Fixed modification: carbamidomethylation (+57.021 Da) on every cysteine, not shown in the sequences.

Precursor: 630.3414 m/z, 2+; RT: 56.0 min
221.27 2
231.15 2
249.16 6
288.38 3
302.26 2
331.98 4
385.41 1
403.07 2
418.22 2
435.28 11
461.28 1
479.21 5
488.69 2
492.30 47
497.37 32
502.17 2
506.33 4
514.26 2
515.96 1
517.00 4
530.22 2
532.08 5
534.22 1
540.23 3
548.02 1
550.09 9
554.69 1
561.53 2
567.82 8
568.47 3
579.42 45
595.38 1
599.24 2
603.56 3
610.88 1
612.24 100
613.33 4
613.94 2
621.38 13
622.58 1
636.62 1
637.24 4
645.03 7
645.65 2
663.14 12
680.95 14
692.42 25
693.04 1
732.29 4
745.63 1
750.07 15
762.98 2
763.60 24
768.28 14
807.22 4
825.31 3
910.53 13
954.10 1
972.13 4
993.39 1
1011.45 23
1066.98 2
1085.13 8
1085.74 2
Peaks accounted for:
m/z 288.38: y2
m/z 435.28: y3
m/z 492.30: y4
m/z 579.42: y5
m/z 692.42: y6
m/z 763.60: y7
m/z 910.53: y8
m/z 1011.45: y9
m/z 506.33: y9++
m/z 249.16: b2
m/z 497.37: b4
m/z 568.47: b5
m/z 768.28: b7
m/z 825.31: b8
m/z 331.98: b3-H2O
m/z 479.21: b4-H2O
m/z 550.09: b5-H2O
m/z 807.22: b8-H2O
m/z 540.23: a5
m/z 621.38: parent-H2O++
Leading candidate: FTTFALSGFIR, confident
Modifications: none
Elemental formula: C61H90N14O15
Calculated mass: 1258.6710 Da
Precursor error: -2.2 ppm
Share of listed intensity explained: 55%
Bond coverage: 8 of 10
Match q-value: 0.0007
Neutral mass: 1258.668 Da

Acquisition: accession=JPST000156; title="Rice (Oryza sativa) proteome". The biological material was derived from Oryza sativa. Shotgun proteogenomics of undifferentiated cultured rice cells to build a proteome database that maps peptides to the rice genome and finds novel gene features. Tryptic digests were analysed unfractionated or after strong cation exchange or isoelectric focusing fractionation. Sample conditions: material: undifferentiated cultured cells; extract: tryptic digest; fraction: SCX flow-through. The digesting enzyme was trypsin. Instrument: LTQ Orbitrap, CID. MS2 resolution: low (0.5 m/z tolerance).